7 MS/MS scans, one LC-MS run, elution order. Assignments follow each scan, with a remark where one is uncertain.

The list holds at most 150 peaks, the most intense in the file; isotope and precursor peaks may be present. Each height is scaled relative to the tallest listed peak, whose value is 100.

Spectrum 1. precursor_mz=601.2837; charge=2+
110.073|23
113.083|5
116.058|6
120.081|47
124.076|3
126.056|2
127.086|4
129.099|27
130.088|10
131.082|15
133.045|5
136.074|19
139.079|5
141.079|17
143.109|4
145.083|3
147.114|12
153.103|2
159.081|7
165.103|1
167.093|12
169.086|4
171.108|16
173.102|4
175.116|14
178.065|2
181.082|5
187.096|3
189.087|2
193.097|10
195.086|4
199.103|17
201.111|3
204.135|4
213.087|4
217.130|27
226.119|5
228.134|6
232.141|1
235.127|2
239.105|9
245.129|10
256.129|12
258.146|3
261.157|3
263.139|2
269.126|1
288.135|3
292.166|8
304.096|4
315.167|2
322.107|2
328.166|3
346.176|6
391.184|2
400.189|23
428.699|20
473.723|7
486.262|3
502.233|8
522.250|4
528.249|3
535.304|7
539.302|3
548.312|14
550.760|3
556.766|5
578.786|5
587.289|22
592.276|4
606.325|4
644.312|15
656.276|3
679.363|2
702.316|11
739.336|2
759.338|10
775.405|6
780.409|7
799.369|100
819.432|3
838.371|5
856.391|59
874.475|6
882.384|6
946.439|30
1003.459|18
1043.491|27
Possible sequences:
* TPFPDSSTH(cam)R - possible
* (cam)-TPFPDSSTHR - unlikely
* TPFPD(cam)SSTHR - unlikely
Positional isomers that this scan does not fully resolve.
Observed mass: 1200.553 Da
Peak labels for the leading candidate:
ion	m/z
y(7)	856.391
imm. F	120.081
imm. H	110.073
y(7)++	428.699
y(8)	1003.459
y(5)	644.312
y(6)	759.338
y(8)++	502.233
b(3)	346.176
precursor-H2O++	592.276
b(3)-H2O	328.166
y(9)++	550.760

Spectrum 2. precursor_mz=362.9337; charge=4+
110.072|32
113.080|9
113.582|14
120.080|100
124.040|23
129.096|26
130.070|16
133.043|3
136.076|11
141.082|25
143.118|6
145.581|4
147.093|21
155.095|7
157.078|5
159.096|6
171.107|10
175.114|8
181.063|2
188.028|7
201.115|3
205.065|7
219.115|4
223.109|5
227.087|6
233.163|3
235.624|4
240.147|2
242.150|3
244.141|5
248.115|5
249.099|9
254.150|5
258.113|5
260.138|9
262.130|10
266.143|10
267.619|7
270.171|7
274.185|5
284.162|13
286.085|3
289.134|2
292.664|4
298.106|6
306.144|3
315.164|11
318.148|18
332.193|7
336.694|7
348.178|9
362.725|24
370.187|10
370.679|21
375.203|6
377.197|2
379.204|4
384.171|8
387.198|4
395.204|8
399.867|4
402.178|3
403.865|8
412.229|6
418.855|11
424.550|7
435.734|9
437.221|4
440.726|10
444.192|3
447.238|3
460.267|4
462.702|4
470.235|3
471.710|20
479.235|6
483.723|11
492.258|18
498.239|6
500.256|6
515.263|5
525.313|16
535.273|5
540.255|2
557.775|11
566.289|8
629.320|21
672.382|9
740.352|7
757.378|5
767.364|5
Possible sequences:
* LGM(ox)FNIQHC(cam)K(cam)K - likely
Observed mass: 1447.706 Da
Peak labels:
ion	m/z
imm. F	120.080
imm. H	110.072
y(4)	629.320
y(5)-NH3++	370.679
b(3)	318.148
y(3)	492.258
y(4)++	315.164
y(8)-NH3++	557.775
y(6)++	435.734
y(8)++	566.289
y(5)-NH3	740.352
int FNI	375.203
a(2)	143.118
b(8)++	479.235
y(5)	757.378
b(5)-CH4SO	515.263
b(3)-CH4SO	254.150
imm. C(cam)	133.043

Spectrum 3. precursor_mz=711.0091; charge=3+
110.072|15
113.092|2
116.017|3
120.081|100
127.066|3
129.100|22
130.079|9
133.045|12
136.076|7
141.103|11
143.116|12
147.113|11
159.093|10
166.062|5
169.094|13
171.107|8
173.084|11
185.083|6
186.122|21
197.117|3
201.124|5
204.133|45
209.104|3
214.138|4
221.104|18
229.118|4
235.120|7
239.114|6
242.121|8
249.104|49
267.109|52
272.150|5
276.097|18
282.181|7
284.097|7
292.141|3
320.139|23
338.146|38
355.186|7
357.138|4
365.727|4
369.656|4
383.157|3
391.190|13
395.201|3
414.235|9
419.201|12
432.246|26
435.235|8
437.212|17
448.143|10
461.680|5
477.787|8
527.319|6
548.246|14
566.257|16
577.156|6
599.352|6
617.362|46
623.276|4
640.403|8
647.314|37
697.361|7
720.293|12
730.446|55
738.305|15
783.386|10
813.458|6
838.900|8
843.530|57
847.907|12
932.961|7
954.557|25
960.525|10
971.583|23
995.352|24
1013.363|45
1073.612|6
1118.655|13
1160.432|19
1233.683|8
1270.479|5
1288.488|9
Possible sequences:
* EHAVEGDC(cam)DFQLLK(cam)LDGK - probable
Modifications: carbamidomethylation on C8 and carbamidomethylation on K14; Intensity explained: 70%; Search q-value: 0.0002; Observed mass: 2130.005 Da
Peak labels:
ion	m/z
imm. F	120.081
y(7)	843.530
y(6)	730.446
b(2)	267.109
y(5)	617.362
b(9)	1013.363
y(2)	204.133
b(3)	338.146
y(4)	432.246
y(8)-NH3	954.557
b(9)-H2O	995.352
y(8)	971.583
b(3)-H2O	320.139
y(2)-H2O	186.122
b(10)	1160.432
b(4)	437.212
b(5)	566.257
b(7)	738.305
imm. H	110.072
b(5)-H2O	548.246
y(9)	1118.655
imm. C(cam)	133.045
y(14)++	847.907
b(4)-H2O	419.201
b(7)-H2O	720.293
y(1)	147.113
y(13)++	783.386
b(11)	1288.488
y(4)-H2O	414.235
y(10)	1233.683
y(8)-NH3++	477.787
y(14)-H2O++	838.900
y(11)++	697.361
y(16)++	932.961
int LK(cam)LD	527.319
a(2)	239.114
y(5)-H2O	599.352
b(11)-H2O	1270.479
int VE-CO	201.124
b(6)	623.276
int VE	229.118
y(6)++	365.727
b(7)++	369.656
int HA	209.104

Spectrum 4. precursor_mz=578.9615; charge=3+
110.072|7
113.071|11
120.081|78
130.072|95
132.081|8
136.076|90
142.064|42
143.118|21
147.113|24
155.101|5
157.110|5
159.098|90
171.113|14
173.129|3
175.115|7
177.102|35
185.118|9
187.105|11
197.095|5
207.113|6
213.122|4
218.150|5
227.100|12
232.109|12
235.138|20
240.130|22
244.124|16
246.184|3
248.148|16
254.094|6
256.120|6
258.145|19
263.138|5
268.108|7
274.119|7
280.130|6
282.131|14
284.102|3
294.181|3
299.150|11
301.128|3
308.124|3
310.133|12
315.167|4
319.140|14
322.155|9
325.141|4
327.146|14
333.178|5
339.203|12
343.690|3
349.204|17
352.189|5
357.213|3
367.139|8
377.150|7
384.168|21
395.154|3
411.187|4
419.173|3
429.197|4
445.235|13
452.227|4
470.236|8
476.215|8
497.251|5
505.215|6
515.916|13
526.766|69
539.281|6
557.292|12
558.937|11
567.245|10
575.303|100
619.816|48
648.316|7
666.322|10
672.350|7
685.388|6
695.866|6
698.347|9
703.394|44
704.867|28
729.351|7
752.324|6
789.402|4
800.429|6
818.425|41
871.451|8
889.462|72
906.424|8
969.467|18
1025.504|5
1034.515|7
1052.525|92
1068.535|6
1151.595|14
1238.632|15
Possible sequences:
* (+26)-NWGLSVYADKPETTK - likely
Observed mass: 1733.863 Da
Peak labels:
ion	m/z
y(5)	575.303
y(9)	1052.525
imm. Y	136.076
y(8)	889.462
y(9)++	526.766
y(11)++	619.816
y(6)	703.394
y(7)	818.425
y(13)++	704.867
y(1)	147.113
int GL-CO	143.118
b(3)	384.168
int GLS	258.145
y(11)	1238.632
b(2)	327.146
int GL	171.113
y(10)	1151.595
y(8)++	445.235
y(5)-H2O	557.292
a(2)	299.150
a(1)	113.071
b(6)-NH3	666.322
b(3)-NH3	367.139
y(8)-H2O	871.451
y(9)-H2O	1034.515
y(13)-H2O++	695.866
y(6)-H2O	685.388
int VY	263.138
b(4)	497.251
int ADK	315.167
y(14)-NH3++	789.402
int PETT	429.197
y(6)-NH3++	343.690
int GLSV	357.213

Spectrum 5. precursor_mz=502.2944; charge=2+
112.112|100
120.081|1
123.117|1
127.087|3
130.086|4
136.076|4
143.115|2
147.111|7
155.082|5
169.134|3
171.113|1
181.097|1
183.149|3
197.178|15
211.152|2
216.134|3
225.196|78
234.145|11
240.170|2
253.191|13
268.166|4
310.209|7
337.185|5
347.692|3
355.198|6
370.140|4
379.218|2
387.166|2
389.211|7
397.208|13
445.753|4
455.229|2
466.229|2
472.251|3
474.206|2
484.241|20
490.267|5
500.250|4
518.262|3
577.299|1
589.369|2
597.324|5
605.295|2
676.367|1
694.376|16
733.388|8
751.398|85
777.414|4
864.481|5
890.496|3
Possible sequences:
* LLTVPFE(cam)K - possible
Observed mass: 1002.574 Da
Peak labels:
ion	m/z
y(1)	147.111
y(6)++	389.211
y(7)++	445.753
y(1)-NH3	130.086
y(6)	777.414
y(7)	890.496
y(4)	577.299
y(5)	676.367
imm. F	120.081

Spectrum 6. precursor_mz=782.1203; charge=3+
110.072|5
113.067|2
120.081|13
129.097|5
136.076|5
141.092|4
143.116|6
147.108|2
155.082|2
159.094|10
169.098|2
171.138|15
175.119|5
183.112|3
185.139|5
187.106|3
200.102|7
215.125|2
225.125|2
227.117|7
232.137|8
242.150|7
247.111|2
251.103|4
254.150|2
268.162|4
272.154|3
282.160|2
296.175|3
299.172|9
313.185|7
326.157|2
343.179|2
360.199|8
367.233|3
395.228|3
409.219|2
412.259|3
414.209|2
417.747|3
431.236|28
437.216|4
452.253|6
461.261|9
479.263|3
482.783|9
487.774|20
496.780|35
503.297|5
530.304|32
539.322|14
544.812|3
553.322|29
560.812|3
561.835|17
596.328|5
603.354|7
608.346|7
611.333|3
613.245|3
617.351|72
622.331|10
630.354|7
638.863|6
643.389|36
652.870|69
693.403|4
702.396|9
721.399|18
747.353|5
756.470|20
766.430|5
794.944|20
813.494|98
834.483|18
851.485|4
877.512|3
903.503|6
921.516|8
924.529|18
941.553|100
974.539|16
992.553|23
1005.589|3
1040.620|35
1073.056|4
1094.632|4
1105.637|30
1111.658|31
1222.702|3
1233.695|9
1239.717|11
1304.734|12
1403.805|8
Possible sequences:
* LDAHK(cam)VLSALQAVQGLLVAQGR - likely
* (cam)-LDAHKVLSALQAVQGLLVAQGR - unlikely
Positional isomers that this scan does not fully resolve.
Observed mass: 2343.339 Da
Peak labels for the leading candidate:
ion	m/z
y(9)	941.553
y(8)	813.494
b(11)++	617.351
b(12)++	652.870
y(6)	643.389
y(10)	1040.620
b(9)++	496.780
y(5)	530.304
y(11)	1111.658
b(10)	1105.637
b(10)++	553.322
y(4)	431.236
b(9)	992.553
b(9)-H2O++	487.774
b(15)++	794.944
y(7)	756.470
b(7)	834.483
y(9)-NH3	924.529
b(6)	721.399
b(9)-H2O	974.539
b(12)	1304.734
y(12)	1239.717
b(5)	622.331
b(11)	1233.695
int QAV	299.172
b(8)++	461.261
b(13)	1403.805
b(8)	921.516
y(2)	232.137
y(3)	360.199
int QA	200.102
int ALQ	313.185
b(11)-H2O++	608.346
int LQ	242.150
b(8)-H2O	903.503
b(8)-H2O++	452.253
b(14)++	766.430
y(1)	175.119
imm. H	110.072
y(11)-NH3	1094.632
b(13)-H2O++	693.403
b(4)	437.216
b(16)++	851.485
b(7)++	417.747
b(10)-NH3++	544.812
a(4)	409.219
y(4)-NH3	414.209

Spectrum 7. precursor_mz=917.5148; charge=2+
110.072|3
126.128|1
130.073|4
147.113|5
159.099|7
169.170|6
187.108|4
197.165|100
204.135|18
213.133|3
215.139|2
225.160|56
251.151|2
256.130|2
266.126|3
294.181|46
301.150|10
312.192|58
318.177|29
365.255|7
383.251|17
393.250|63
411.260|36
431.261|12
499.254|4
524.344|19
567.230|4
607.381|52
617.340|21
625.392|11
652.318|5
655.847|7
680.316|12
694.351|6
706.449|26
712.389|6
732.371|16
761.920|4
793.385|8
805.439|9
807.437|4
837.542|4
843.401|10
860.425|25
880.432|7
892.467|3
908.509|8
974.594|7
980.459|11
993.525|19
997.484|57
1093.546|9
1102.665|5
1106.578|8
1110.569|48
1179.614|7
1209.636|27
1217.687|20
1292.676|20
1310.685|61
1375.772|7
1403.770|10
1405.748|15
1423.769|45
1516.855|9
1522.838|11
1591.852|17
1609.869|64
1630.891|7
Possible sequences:
* (+26)-VVSVLTVLHQDWLNGK - probable
Modifications: an acetaldehyde adduct on the N-terminus; Intensity explained: 90%; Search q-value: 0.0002; Observed mass: 1833.015 Da
Peak labels:
ion	m/z
a(2)	197.165
y(14)	1609.869
b(4)-H2O	393.250
y(11)	1310.685
b(3)	312.192
y(8)	997.484
b(2)	225.160
b(6)-H2O	607.381
y(9)	1110.569
b(3)-H2O	294.181
y(12)	1423.769
b(4)	411.260
y(3)	318.177
y(10)	1209.636
b(7)-H2O	706.449
y(7)	860.425
y(5)	617.340
b(11)	1217.687
y(11)-H2O	1292.676
b(5)	524.344
y(2)	204.135
y(14)-H2O	1591.852
y(6)	732.371
y(12)-H2O	1405.748
y(4)	431.261
b(6)	625.392
y(13)	1522.838
y(8)-NH3	980.459
b(12)	1403.770
y(7)-NH3	843.401
y(3)-NH3	301.150
y(14)++	805.439
y(9)-NH3	1093.546
b(13)	1516.855
precursor-H2O++	908.509
a(12)	1375.772
y(11)++	655.847
b(14)	1630.891
b(9)	974.594
y(12)++	712.389
b(10)	1102.665
y(1)	147.113
y(13)++	761.920
int HQDW	567.230
y(2)-NH3	187.108
b(8)	837.542
b(14)-NH3++	807.437
int HQ	266.126
imm. H	110.072
int LH	251.151
int LT	215.139

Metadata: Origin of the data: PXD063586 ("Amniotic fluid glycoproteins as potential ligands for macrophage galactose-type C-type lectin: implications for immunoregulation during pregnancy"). Species of origin: Homo sapiens. The study tests whether human amniotic fluid glycoproteins bind the macrophage galactose-type C-type lectin (MGL, CLEC10A), a possible immunoregulatory route during pregnancy. Amniotic fluid proteins were isolated by MGL pull-down and by the GalNAc-binding lectins WFL and VVL, and identified by LC-MS/MS. MGL-isolated proteins were also separated by gel into fractions. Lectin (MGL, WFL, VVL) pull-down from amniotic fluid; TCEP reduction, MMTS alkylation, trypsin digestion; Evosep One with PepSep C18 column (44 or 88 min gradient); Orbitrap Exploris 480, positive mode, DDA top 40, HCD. The sample: material: amniotic fluid. The proteins underwent trypsin digestion. Tandem mass spectra were obtained on Orbitrap Exploris 480.